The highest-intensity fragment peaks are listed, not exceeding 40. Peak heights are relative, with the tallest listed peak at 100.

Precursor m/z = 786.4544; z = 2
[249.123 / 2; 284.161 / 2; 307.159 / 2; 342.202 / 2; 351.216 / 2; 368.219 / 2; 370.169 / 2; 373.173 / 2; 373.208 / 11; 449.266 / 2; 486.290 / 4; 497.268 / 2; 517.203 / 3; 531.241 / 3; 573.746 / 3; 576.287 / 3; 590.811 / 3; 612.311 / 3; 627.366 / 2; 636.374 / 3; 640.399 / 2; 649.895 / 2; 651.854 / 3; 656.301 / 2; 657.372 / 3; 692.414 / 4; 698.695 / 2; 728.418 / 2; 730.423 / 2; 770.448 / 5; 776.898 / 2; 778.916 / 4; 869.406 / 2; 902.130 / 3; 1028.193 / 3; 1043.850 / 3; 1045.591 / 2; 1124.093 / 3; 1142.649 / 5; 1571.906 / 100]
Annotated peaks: 373.208 y3; 486.290 y4; 728.418 y6; 1045.591 y9; 1142.649 y10; 692.414 y12(2+); 640.399 b6; 284.161 b3-18; 1571.906 prec
Assignment: TSIKPIGFELLPEK
Probability: 0.99
Chemical formula: C74H122N16O21; Calculated monoisotopic mass: 1570.8970 Da; Matched intensity: 62%; Measured neutral mass: 1570.894 Da; Order taken from the database: T1-S2, I3-K4, G7-F8, E9-L10, P12-K14

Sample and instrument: Sample source (organism): Flavobacterium johnsoniae. Recorded for this sample: medium: CYE medium. For digestion, trypsin was used. Analysis was carried out on timsTOF Pro.